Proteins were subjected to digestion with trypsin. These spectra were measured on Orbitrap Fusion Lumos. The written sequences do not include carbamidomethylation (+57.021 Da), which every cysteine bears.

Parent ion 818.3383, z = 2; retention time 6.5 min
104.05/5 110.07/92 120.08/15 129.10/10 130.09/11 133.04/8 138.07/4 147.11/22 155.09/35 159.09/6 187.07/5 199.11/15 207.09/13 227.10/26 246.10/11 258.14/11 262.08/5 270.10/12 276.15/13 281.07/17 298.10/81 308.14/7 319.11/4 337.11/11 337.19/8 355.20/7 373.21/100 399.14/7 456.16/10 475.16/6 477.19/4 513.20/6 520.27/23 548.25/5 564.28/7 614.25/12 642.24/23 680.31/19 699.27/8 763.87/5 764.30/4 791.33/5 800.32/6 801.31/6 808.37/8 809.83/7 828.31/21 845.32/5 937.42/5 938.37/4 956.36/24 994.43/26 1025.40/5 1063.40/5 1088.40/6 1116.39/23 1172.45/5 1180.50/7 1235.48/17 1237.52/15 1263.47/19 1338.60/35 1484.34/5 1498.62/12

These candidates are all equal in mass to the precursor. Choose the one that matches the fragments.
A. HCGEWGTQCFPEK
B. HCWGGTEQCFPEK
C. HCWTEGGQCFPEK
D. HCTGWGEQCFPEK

D fits best.

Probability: 99%
Peak annotations: 147.11 = y1, 276.15 = y2, 373.21 = y3, 520.27 = y4, 680.31 = y5, 808.37 = y6, 937.42 = y7, 994.43 = y8, 1180.50 = y9, 1237.52 = y10, 1498.62 = y12, 298.10 = b2, 399.14 = b3, 456.16 = b4, 642.24 = b5, 699.27 = b6, 828.31 = b7, 956.36 = b8, 1116.39 = b9, 1263.47 = b10, 129.10 = y1-H2O, 130.09 = y1-NH3, 258.14 = y2-H2O, 355.20 = y3-H2O, 791.33 = y6-NH3, 270.10 = a2, 614.25 = a5, 800.32 = a7, 1088.40 = a9, 1235.48 = a10, 809.83 = parent-NH3++, 187.07 = internal GE, 199.11 = internal PE-CO, 227.10 = internal PE, 262.08 = internal CT, 319.11 = internal CTG, 475.16 = internal GEQC, 110.07 = immonium H, 120.08 = immonium F, 133.04 = immonium C(cam), 159.09 = immonium W